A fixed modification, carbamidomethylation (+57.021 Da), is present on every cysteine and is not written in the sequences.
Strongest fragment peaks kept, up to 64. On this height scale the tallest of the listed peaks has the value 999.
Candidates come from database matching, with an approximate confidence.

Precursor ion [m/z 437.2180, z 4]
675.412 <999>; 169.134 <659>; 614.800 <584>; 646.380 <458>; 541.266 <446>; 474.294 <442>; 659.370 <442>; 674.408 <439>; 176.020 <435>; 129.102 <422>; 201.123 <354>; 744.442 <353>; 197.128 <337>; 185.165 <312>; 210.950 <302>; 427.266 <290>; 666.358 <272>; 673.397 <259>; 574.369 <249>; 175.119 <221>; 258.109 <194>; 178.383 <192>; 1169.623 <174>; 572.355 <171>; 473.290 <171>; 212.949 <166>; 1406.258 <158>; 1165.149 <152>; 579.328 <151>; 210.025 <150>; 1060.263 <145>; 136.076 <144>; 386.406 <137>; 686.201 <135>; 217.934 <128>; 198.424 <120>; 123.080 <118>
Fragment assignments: y1 +R at 175.119, y4 +FEK at 579.328, y5 +S at 666.358, y9^2+ at 541.266, y10^2+ +F at 614.800
First choice: FGEAIFGDDKSFEKR
How sure: 90%
Chemical formula: C79H116N20O25
Theoretical neutral mass: 1744.8420 Da
Mass error: +0.5 ppm
Intensity explained: 15%
Bond coverage: 5 of 14
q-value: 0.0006
From protein: Small ribosomal subunit protein uS4 (rpsD, A5FN16)
Residues: 15-29
Stretches of unproven order: F1-I5, G7-K10, F12-K14

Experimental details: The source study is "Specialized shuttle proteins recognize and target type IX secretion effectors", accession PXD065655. The sample comes from Flavobacterium johnsoniae. Recorded for this sample: strain: CJ1827 (streptomycin-resistant derivative of ATCC 17061); material: cell lysate; medium: Casitone Yeast Extract (CYE); extract: anti-GFP co-immunoprecipitation after DSSO cross-linking. Digested with trypsin. What were the spectra measured on? Q Exactive Plus. Fragment peaks have been charge-reduced to 1+ wherever their charge could be determined.